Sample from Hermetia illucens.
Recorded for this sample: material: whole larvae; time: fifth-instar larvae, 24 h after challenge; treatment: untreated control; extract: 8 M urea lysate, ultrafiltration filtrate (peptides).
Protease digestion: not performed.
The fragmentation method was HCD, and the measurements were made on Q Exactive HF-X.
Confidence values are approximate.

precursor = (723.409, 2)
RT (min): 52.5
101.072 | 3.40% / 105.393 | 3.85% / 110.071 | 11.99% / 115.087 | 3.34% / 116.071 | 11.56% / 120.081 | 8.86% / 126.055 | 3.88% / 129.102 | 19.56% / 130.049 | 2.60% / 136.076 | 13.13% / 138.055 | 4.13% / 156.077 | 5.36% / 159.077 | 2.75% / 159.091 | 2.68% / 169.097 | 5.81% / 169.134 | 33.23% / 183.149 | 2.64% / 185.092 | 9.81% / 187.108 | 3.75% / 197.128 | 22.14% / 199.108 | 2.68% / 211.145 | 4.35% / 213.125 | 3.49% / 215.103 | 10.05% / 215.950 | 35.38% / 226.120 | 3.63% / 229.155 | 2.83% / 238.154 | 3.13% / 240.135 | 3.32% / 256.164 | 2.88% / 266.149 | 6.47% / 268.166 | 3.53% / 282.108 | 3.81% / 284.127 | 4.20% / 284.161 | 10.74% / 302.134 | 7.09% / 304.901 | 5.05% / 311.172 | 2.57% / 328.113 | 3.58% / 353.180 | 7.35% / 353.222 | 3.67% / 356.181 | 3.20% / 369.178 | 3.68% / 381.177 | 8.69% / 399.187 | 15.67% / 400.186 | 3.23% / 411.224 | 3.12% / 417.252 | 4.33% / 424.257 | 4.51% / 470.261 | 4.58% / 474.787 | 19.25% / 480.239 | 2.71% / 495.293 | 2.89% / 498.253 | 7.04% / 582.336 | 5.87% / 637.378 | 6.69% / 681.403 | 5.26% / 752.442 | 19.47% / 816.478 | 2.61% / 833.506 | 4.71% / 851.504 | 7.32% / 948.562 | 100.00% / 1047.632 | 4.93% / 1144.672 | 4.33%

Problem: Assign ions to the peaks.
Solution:
116.07  y1
582.34  y5
681.40  y6
752.44  y7
851.50  y8
948.56  y9
474.79  y9^2
1047.63  y10
215.10  b2
302.13  b3
399.19  b4
498.25  b5
197.13  y2-H2O
284.13  b3-H2O
381.18  b4-H2O
187.11  a2
470.26  a5
185.09  internal SP
266.15  internal SPV-H2O
268.17  internal PVA
284.16  internal SPV
637.38  internal PVAVNR

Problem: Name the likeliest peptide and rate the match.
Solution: VDSPVPVAVNRPVP [99%]